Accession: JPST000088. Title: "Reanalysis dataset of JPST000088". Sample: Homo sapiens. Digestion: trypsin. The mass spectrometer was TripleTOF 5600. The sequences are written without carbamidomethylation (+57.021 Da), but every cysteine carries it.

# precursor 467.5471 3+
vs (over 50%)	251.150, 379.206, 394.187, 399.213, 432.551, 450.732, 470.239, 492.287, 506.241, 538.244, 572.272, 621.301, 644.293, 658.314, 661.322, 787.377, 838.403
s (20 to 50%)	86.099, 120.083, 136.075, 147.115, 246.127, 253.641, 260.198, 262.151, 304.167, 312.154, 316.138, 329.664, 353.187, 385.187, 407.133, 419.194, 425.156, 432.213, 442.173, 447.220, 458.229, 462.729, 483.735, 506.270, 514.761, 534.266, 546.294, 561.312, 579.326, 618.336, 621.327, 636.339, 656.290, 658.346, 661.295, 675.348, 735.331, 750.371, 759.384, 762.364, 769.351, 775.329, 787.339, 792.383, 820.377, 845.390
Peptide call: YTCIAGNSCNIK
Estimated confidence: confident, 99%
Elemental formula: C57H93N17O20S2
Calculated mass: 1399.6224 Da
Error: -2.1 ppm
Matched intensity: 19%
Bond coverage: 8 of 11
Organism: Homo sapiens
Observed mass: 1399.619 Da
What each peak is: 86.099 [immonium L/I] | 136.075 [immonium Y] | 147.115 [y1] | 260.198 [y2] | 407.133 [b3-H2O] | 425.156 [b3] | 432.213 [y8^2+] | 534.266 [y4] | 538.244 [b4] | 621.301 [y5] | 735.331 [y6] | 775.329 [y7-NH3] | 792.383 [y7] | 845.390 [y8-H2O]